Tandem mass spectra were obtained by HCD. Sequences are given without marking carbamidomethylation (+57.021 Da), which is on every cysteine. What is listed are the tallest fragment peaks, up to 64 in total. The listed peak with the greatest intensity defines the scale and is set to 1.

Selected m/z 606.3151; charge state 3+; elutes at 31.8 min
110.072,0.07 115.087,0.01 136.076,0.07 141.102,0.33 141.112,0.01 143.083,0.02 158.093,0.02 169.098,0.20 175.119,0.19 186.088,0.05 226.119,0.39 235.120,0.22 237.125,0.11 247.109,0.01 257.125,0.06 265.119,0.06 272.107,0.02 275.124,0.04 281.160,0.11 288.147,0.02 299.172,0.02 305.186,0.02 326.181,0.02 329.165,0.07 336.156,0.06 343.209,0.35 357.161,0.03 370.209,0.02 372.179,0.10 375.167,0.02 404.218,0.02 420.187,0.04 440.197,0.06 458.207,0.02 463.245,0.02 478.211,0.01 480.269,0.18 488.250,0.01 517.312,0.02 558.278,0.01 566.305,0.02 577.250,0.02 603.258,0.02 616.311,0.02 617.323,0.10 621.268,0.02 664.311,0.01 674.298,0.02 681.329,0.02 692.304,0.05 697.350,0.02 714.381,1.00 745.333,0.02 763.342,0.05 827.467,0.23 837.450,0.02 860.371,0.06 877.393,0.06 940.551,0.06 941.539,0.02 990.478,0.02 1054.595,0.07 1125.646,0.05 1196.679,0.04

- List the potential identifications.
  PAGMTYAANILPHHPAR
How sure: very high

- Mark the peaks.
  110.072 H immonium; 115.087 int(AA-CO); 136.076 Y immonium; 141.102 a2; 143.083 int(AA); 158.093 y1-NH3; 169.098 b2; 175.119 y1; 186.088 int(AN); 226.119 b3; 235.120 int(PH); 237.125 int(TY-CO); 247.109 int(TY-H2O); 257.125 int(AAN); 265.119 int(TY); 275.124 int(HH); 299.172 int(ANI); 326.181 y3-NH3; 329.165 a4; 336.156 int(TYA); 343.209 y3; 357.161 b4; 370.209 int(AANI); 372.179 int(PHH); 420.187 int(YAAN); 440.197 b5-H2O; 458.207 b5; 463.245 y4-NH3; 480.269 y4; 603.258 b6-H2O; 617.323 y5; 621.268 b6; 664.311 a7; 674.298 b7-H2O; 692.304 b7; 697.350 y6-NH3; 714.381 y6; 745.333 b8-H2O; 763.342 b8; 827.467 y7; 860.371 b9-NH3; 877.393 b9; 940.551 y8; 990.478 b10; 1054.595 y9; 1125.646 y10; 1196.679 y11

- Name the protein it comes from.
  Acid-sensing ion channel 1 (ASIC1, P78348), residues 504 to 520.